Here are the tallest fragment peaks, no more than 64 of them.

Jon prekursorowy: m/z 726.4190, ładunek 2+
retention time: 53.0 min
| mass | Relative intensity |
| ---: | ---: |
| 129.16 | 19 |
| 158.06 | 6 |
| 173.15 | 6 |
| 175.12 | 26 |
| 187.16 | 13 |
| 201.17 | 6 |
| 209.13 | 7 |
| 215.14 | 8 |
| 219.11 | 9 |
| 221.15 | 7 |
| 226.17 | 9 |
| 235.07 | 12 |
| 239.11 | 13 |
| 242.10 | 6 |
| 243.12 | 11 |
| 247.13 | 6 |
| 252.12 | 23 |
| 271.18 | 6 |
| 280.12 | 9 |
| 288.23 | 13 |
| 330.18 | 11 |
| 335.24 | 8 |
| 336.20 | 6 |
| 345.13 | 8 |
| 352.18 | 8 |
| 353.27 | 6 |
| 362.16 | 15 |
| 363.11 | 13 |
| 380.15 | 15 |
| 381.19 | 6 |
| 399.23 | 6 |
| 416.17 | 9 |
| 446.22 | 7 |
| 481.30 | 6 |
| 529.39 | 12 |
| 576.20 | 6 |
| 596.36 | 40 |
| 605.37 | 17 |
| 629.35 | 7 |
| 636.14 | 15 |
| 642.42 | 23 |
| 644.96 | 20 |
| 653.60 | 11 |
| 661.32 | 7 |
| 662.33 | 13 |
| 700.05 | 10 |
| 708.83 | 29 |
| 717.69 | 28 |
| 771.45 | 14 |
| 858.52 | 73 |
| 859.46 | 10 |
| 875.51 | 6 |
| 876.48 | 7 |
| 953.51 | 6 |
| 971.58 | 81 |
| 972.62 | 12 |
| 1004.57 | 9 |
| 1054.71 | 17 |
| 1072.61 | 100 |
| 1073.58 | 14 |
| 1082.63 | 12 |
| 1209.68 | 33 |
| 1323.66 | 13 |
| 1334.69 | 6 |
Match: KNHTLSELLQLR - very strong
PTMs: none
Monoisotopic mass: 1450.8256 Da
Precursor mass error: -1.5 ppm
Cleavages seen: 11 of 11
Protein match: E3 ubiquitin-protein ligase TRIM47 (TRIM47, Q96LD4)
Residues the ladder does not order: none
Annotation:
175.12	y1
288.23	y2
416.17	y3
529.39	y4
642.42	y5
771.45	y6
858.52	y7
971.58	y8
1072.61	y9
1209.68	y10
605.37	y10++
1323.66	y11
662.33	y11++
243.12	b2
380.15	b3
481.30	b4
158.06	y1-NH3
271.18	y2-NH3
399.23	y3-NH3
953.51	y8-H2O
1054.71	y9-H2O
596.36	y10-H2O++
226.17	b2-NH3
362.16	b3-H2O
576.20	b5-H2O
215.14	a2
352.18	a3
717.69	p-H2O++
859.46	y7 isotope
972.62	y8 isotope
1073.58	y9 isotope

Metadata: Sample: Homo sapiens. The sample: run type: fraction series; strain: HCCLM3; material: cultured cells; health: hepatocellular carcinoma; medium: DMEM with 10% fetal bovine serum; extract: whole-cell lysate tryptic peptides, high-pH reversed-phase fractionated; fraction: 1. enzyme=trypsin. The mass spectrometer used was Q Exactive HF, with HCD as the fragmentation method. MS2 resolution: low (0.5 m/z tolerance).